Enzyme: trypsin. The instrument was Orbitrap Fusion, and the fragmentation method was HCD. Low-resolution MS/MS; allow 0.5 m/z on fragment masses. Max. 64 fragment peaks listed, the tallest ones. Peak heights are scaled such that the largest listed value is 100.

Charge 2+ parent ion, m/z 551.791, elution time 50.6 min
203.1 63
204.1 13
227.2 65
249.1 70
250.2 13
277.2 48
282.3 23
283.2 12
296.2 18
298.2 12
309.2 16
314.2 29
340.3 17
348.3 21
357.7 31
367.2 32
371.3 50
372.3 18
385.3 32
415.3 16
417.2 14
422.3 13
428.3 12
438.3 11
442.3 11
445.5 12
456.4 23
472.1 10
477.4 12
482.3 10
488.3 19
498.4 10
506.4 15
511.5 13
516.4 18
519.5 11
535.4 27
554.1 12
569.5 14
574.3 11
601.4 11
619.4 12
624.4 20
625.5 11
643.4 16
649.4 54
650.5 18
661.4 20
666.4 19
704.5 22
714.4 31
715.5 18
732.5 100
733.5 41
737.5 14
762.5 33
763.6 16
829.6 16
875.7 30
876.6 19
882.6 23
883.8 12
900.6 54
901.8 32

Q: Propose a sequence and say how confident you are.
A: LYAPESAPALA
Match confidence: secure

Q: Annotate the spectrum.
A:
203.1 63 y2
204.1 13 unassigned
227.2 65 unassigned
249.1 70 a2
250.2 13 unassigned
277.2 48 b2
282.3 23 unassigned
283.2 12 unassigned
296.2 18 unassigned
298.2 12 unassigned
309.2 16 unassigned
314.2 29 unassigned
340.3 17 unassigned
348.3 21 b3
357.7 31 unassigned
367.2 32 unassigned
371.3 50 y4
372.3 18 y4 isotope
385.3 32 unassigned
415.3 16 unassigned
417.2 14 unassigned
422.3 13 unassigned
428.3 12 unassigned
438.3 11 unassigned
442.3 11 y5
445.5 12 b4
456.4 23 unassigned
472.1 10 unassigned
477.4 12 unassigned
482.3 10 unassigned
488.3 19 unassigned
498.4 10 unassigned
506.4 15 unassigned
511.5 13 unassigned
516.4 18 unassigned
519.5 11 unassigned
535.4 27 unassigned
554.1 12 unassigned
569.5 14 unassigned
574.3 11 b5
601.4 11 unassigned
619.4 12 unassigned
624.4 20 unassigned
625.5 11 unassigned
643.4 16 b6-H2O
649.4 54 unassigned
650.5 18 unassigned
661.4 20 b6
666.4 19 unassigned
704.5 22 unassigned
714.4 31 b7-H2O
715.5 18 b7-H2O isotope
732.5 100 b7
733.5 41 b7 isotope
737.5 14 y8-H2O
762.5 33 unassigned
763.6 16 unassigned
829.6 16 b8
875.7 30 unassigned
876.6 19 unassigned
882.6 23 b9-H2O
883.8 12 unassigned
900.6 54 b9
901.8 32 b9 isotope